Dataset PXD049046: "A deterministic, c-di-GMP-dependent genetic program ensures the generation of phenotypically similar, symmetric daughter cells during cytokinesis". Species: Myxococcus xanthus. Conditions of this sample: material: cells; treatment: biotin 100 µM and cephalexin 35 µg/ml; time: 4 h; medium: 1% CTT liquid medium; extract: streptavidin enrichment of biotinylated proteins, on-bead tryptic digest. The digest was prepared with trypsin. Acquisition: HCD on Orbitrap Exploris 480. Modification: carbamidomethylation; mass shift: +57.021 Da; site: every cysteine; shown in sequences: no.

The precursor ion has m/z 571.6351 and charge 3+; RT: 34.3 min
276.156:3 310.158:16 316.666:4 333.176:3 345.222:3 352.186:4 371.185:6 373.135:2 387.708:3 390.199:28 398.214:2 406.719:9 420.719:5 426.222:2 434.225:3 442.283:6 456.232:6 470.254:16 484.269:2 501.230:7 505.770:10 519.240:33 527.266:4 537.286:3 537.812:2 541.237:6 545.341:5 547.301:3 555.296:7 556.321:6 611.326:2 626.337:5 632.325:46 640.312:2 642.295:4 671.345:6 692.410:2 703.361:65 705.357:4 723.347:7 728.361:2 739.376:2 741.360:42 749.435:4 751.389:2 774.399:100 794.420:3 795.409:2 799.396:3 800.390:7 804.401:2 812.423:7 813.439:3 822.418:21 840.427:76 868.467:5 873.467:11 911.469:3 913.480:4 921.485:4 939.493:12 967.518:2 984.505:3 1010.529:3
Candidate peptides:
#1 VTK(+226.08)ADVVAALEGGEK, probability 0.85
#2 anything else, probability 0.15
Mods: biotinylation on K3
Measured neutral mass: 1711.883 Da
Stretches of unproven order: V1-K3, E14-K15
Assigned peaks:
774.399	y8
840.427	b6
703.361	y7
632.325	y6
741.360	b5
519.240	y5
390.199	y4
822.418	b6-H2O
470.254	b7²⁺
939.493	b7
873.467	y9
505.770	b8²⁺
501.230	y5-H2O
723.347	b5-H2O
555.296	b3
371.185	b5²⁺
626.337	b4
420.719	b6²⁺
642.295	internal TK(+226.08)AD
316.666	y6²⁺
352.186	y7²⁺
527.266	internal TK(+226.08)A
921.485	b7-H2O
1010.529	b8
537.286	b3-H2O
333.176	y3
276.156	y2
640.312	internal K(+226.08)ADV
373.135	internal EGGE